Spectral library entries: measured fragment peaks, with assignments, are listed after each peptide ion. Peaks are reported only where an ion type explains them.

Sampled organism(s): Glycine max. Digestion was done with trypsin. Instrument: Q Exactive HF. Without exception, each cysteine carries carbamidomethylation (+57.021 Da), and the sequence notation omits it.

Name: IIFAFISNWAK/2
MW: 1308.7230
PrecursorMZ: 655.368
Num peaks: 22
120.08 999 Imm-F
129.10 250 y1-H2O
130.09 108 y1-NH3
147.11 125 y1
159.09 173 Imm-W
191.12 106 FA-CO internal
199.18 714 a2
201.12 52 y2-NH3
218.15 41 y2
219.11 125 FA internal
227.18 313 b2
233.16 102 IF-CO internal
261.16 88 IF internal
332.20 95 IFA internal
374.24 28 b3
404.23 50 y3
518.26 31 y4
605.30 190 y5
718.38 31 y6
865.44 97 y7
936.48 54 y8
1083.55 125 y9
Certainty: confident, 99%

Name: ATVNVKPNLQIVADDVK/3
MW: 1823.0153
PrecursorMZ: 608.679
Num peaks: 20
129.10 999 y1-H2O
130.09 230 y1-NH3
145.10 385 a2
147.11 408 y1
155.08 210 b2-H2O
173.09 406 b2
228.17 169 y2-H2O
246.18 524 y2
254.15 302 b3-H2O
302.10 195 ADD internal
325.19 187 PNL internal
361.21 155 y3
401.17 221 VADD internal
453.25 177 PNLQ internal
476.24 214 y4
547.27 465 y5
646.34 726 y6
759.42 406 y7
781.41 142 b15-NH3++
1211.66 508 y11
Certainty: confident, 99%

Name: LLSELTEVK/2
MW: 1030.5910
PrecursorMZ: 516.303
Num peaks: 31
72.08 228 Imm-V
74.06 17 Imm-T
84.04 25 Imm-E-H2O
84.08 88 Imm-K-NH3
86.10 999 Imm-L/I
102.06 19 Imm-E
129.10 105 y1-H2O
130.09 37 y1-NH3
147.11 78 y1
173.13 42 LS-CO internal
189.09 22 SE-CO internal
199.18 407 a2
201.12 49 LS internal
215.14 22 LT internal
217.08 46 SE internal
227.17 87 b2
231.10 20 TE internal
246.18 67 y2
326.17 15 ELT-H2O internal
330.17 51 LSE internal
344.18 14 ELT internal
357.21 18 y3-H2O
375.22 15 y3
431.21 21 SELT internal
443.25 15 b4
476.27 56 y4
589.36 45 y5
718.39 19 y6
787.42 16 y7-H2O
805.43 180 y7
918.51 29 y8
Certainty: confident, 99%

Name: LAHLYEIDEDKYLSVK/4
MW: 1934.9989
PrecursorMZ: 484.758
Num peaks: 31
136.08 543 Imm-Y
147.11 417 y1
173.13 523 LS-CO internal
181.11 88 AH-CO internal
201.12 289 LS internal
209.10 436 AH internal
215.14 192 y4-NH3++
217.08 177 DE-CO internal
223.16 107 HL-CO internal
244.13 88 DK internal
245.08 162 DE internal
246.18 179 y2
249.16 174 LY-CO internal
251.15 138 HL internal
277.15 113 LY internal
293.11 90 YE internal
322.19 999 b3
333.21 273 y3
407.28 78 a4
435.27 247 b4
446.30 175 y4
482.26 112 y8-H2O++
543.26 73 HLYE internal
548.78 214 y9++
570.34 83 a5
598.33 189 b5
609.36 300 y5
727.38 245 b6
737.46 102 y6
852.49 106 y7
1096.55 112 y9
Certainty: confident, 99%